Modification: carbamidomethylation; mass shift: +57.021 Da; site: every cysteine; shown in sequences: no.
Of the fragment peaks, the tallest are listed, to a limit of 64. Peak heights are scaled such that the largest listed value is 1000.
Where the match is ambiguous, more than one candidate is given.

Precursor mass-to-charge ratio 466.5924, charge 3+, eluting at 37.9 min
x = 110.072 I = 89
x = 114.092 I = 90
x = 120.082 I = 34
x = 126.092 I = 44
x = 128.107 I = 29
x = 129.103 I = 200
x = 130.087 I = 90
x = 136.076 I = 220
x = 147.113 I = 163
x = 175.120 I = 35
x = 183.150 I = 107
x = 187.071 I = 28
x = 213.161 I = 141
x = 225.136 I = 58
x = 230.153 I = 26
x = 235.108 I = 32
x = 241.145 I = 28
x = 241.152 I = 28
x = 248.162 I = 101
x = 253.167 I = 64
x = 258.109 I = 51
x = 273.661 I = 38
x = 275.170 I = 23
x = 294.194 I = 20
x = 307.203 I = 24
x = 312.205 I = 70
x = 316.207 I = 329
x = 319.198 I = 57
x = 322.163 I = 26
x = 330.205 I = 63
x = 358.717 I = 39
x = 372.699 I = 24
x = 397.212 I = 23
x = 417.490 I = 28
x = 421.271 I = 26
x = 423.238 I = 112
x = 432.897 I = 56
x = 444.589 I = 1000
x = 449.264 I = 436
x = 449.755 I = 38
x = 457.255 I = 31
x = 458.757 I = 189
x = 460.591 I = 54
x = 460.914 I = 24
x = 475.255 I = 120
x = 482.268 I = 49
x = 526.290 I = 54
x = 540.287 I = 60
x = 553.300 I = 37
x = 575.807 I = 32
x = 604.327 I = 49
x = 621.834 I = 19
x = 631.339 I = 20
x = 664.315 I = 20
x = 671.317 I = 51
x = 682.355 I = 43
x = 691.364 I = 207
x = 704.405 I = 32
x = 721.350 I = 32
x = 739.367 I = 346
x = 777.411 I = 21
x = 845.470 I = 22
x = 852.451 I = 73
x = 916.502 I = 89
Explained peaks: 449.26 (b3), 739.37 (y7), 136.08 (imm(Y)), 129.10 (y1-H2O), 458.76 (b8 2+), 147.11 (y1), 475.26 (y9 2+), 423.24 (b7 2+), 248.16 (y2), 130.09 (y1-NH3), 110.07 (imm(H)), 916.50 (b8), 852.45 (y8), 312.21 (b2), 330.21 (b5 2+), 540.29 (b9 2+), 225.14 (b3 2+), 319.20 (y3), 460.59 (prec-H2O 3+), 258.11 (internal-GEA), 482.27 (y4), 358.72 (b6 2+), 273.66 (b4 2+), 449.76 (b8-H2O 2+), 553.30 (y5), 721.35 (y7-H2O), 575.81 (b10 2+), 235.11 (internal-AY), 128.11 (a1), 187.07 (internal-GE), 421.27 (a3), 230.15 (y2-H2O), 460.91 (prec-NH3 3+), 397.21 (internal-PLGE), 845.47 (b7), 294.19 (b2-H2O), 621.83 (y11 2+)
Likeliest peptide: (ac)-LRHPLGEAYATK (confident, 99%)
Modified residues: acetylation on the N-terminus
Molecular formula: C63H100N18O18
Monoisotopic mass: 1396.7463 Da
Error: +6.5 ppm
Explained intensity: 55%
Backbone bonds with an ion: 11 of 11
Source protein: Haloacid dehalogenase-like hydrolase domain-containing protein 3 (HDHD3, Q9BSH5)
Residues: 21-32
Organism: Homo sapiens
Order not shown by the fragments: none

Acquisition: This sample is of Homo sapiens origin. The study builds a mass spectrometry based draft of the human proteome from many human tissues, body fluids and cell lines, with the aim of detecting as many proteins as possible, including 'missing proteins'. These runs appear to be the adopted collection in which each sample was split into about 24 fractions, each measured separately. Protein digestion was performed with trypsin. Method used for fragmentation: HCD.